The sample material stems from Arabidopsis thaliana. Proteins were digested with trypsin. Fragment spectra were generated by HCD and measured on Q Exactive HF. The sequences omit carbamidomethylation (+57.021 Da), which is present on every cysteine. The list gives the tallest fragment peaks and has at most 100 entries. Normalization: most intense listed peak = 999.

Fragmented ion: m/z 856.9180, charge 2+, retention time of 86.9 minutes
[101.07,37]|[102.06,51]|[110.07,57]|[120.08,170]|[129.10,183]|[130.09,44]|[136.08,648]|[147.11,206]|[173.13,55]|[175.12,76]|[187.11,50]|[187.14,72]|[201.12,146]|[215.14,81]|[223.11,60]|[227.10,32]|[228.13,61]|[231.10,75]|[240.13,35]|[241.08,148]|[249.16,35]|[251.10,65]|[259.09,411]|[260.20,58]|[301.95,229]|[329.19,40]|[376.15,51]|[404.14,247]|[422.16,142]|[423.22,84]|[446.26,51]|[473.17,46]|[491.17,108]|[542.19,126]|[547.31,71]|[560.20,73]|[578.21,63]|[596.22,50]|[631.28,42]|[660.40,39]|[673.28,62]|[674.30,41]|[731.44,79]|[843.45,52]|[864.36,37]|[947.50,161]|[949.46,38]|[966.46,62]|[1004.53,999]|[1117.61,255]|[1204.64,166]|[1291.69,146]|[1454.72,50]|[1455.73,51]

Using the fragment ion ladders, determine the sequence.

The neutral mass calculated from the precursor m/z 856.9180 and charge 2+ is 1711.821 Da.

Reading from the C-terminal end, the y series starts at water plus a proton (19.018):
y1 147.11: +128.09 = K
y2 260.20: +113.09 = L/I
y? 446.26: +186.06 = a gap, perhaps W, or A + D, or E + G
y? 547.31: +101.05 = T
y? 660.40: +113.09 = L/I
y? 731.44: +71.04 = A
y? 947.50: +216.06 = a gap, perhaps D + T, or E + S
y? 1004.53: +57.03 = G
y? 1117.61: +113.08 = L/I
y? 1204.64: +87.03 = S
y? 1291.69: +87.05 = S
From the final y ion to the full peptide (MH+): 421.14 = a gap, not read here

We read the b series from the N-terminus, starting from a proton (1.007):
b2 259.09: +258.08 = a gap consistent with E + E
b3 422.16: +163.07 = Y
b5 596.22: +174.06 = a gap consistent with S + S

Putting the steps together: {258.08}YSSLG{216.06}ALT{186.06}LK. This is not a full sequence. Read L as L or I.

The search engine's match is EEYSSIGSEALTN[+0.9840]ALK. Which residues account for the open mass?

The gap of 258.08 is EE, calculated 258.085.
The gap of 216.06 is SE, calculated 216.075.
The gap of 186.06 is N[+0.9840]A, calculated 186.064.
The whole peptide comes to 1711.815 Da, against 1711.821 measured.

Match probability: 95%
Peak annotations: {"y10": 1004.53, "Y immonium": 136.08, "b2": 259.09, "y11": 1117.61, "b3-H2O": 404.14, "y1": 147.11, "y1-H2O": 129.10, "y12": 1204.64, "y9": 947.50, "b2-H2O": 241.08, "y13": 1291.69, "int(SI)": 201.12, "b3": 422.16, "b4-H2O": 491.17, "int(LT)": 215.14, "y7": 731.44, "a2": 231.10, "int(LT-CO)": 187.14, "y5": 547.31, "int(YS)": 251.10, "b5-H2O": 578.21, "int(YS-CO)": 223.11, "y2": 260.20, "int(SI-CO)": 173.13, "y8-NH3": 843.45, "y4": 446.26, "a1": 102.06, "b5": 596.22, "y14": 1454.72, "y1-NH3": 130.09, "y6": 660.40}